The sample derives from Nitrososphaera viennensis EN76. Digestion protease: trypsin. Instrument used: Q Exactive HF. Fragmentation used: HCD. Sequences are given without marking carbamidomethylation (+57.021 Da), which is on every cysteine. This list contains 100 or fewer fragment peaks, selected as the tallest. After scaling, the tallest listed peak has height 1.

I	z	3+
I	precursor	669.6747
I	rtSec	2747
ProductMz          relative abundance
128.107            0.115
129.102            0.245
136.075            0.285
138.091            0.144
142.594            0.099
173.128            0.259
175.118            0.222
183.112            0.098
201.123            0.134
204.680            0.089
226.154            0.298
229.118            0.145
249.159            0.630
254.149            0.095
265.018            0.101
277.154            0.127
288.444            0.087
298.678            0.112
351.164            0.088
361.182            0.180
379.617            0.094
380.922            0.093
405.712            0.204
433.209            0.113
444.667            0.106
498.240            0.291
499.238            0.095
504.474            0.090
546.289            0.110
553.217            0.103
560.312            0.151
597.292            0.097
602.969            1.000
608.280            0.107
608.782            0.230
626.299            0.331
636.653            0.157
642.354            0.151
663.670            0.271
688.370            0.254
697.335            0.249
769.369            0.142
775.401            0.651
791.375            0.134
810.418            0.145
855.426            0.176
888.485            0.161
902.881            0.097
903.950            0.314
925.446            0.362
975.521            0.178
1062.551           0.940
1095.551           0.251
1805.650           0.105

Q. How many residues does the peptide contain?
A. The peptide is 18 residues long.

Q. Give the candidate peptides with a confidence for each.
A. VTPKEEEVGLDLAQHGER 99%

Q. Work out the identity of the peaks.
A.
ion	m/z
y1	175.118
y3	361.182
y4	498.240
y5	626.299
y6	697.335
y7	810.418
y7^2	405.712
y8	925.446
y10	1095.551
y14^2	791.375
y15^2	855.426
y16^2	903.950
y16^3	602.969
y17^3	636.653
b2	201.123
b2-H2O	183.112
a2	173.128
p-H2O^3	663.670